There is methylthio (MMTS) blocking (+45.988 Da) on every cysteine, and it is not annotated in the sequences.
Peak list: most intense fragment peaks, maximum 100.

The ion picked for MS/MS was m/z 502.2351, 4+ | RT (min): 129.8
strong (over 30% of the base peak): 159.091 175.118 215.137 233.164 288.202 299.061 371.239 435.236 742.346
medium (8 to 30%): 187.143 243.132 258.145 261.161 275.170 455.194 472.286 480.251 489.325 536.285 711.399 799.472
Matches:
#1 LEYHNDHLFDWTM[Oxidation]LR, probability 90%
Modifications: oxidation on M13
Calculated monoisotopic mass: 2004.9152 Da
Matched intensity: 64%
Protein: Casein kinase I homolog HRR25 (HRR25, P29295)
Measured neutral mass: 2004.911 Da
Order not shown by the fragments: L1-E2, Y3-H7, L8-W11
Matched peaks: 288.202: y2 | 435.236: y3 | 159.091: imm(W) | 175.118: y1 | 215.137: a2 | 233.164: internal LF-CO | 371.239: y3-CH4SO | 472.286: y4-CH4SO | 455.194: b7++ | 243.132: b2 | 536.285: y4 | 261.161: internal LF

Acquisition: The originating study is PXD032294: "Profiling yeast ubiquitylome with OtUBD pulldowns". Sampled organism(s): Saccharomyces cerevisiae. Experimental condition: material: whole cell lysate, affinity pulldown eluate; medium: YPD; time: mid-exponential phase. The proteins were cleaved with trypsin. The spectra were recorded on Q Exactive.